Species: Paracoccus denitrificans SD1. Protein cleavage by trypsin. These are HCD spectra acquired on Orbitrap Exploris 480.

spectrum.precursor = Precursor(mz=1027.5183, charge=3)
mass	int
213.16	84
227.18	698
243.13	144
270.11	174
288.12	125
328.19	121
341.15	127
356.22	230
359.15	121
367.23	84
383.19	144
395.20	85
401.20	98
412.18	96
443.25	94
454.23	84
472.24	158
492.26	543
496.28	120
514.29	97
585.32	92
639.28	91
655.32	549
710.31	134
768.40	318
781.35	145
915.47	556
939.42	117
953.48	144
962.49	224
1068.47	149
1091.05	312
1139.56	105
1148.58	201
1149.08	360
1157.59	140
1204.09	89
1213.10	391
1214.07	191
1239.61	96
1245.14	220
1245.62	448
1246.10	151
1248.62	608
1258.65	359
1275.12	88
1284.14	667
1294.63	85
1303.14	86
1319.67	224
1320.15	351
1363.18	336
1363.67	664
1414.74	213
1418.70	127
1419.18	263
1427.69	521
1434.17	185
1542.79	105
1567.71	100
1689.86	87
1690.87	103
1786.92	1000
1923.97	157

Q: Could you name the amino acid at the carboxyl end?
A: R, arginine.

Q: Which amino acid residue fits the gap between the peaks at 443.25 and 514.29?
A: The two peaks differ by 71.04; this matches alanine (A), residue mass 71.04.

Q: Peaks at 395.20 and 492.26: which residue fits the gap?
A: A gap of 97.06 fits proline (P), residue mass 97.05.

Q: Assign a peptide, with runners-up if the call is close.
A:
* LIESAAAEDGTVHPFQGVTEIFIYPGYR (confidence 0.99)

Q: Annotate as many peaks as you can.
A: 227.18 b2, 243.13 int. IE, 270.11 int. ESA-H2O, 288.12 int. ESA, 356.22 b3, 359.15 int. ESAA, 395.20 y3, 401.20 int. IESA, 443.25 b4, 492.26 y4, 496.28 b5-H2O, 514.29 b5, 585.32 b6, 655.32 y5, 768.40 y6, 915.47 y7, 953.48 b19-H2O^2, 962.49 b19^2, 1091.05 y19^2, 1139.56 b12-H2O, 1148.58 y20^2, 1149.08 y20^2+i, 1204.09 y21-H2O^2, 1213.10 y21^2, 1239.61 y22-H2O^2, 1248.62 y22^2, 1258.65 y10, 1275.12 y23-H2O^2, 1284.14 y23^2, 1294.63 b13, 1319.67 y24^2, 1363.18 y25^2, 1363.67 b26-NH3^2, 1414.74 y12, 1418.70 y26-H2O^2, 1419.18 y26-NH3^2, 1427.69 y26^2, 1542.79 y13, 1689.86 y14, 1690.87 y14+i, 1786.92 y15, 1923.97 b19

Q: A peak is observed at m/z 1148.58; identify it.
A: It is y20^2 at m/z 1148.58: the last 20 residues (DGTVHPFQGVTEIFIYPGYR), charge 2+.

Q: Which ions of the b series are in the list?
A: b2, b3, b4, b5, b6, b13 and b19.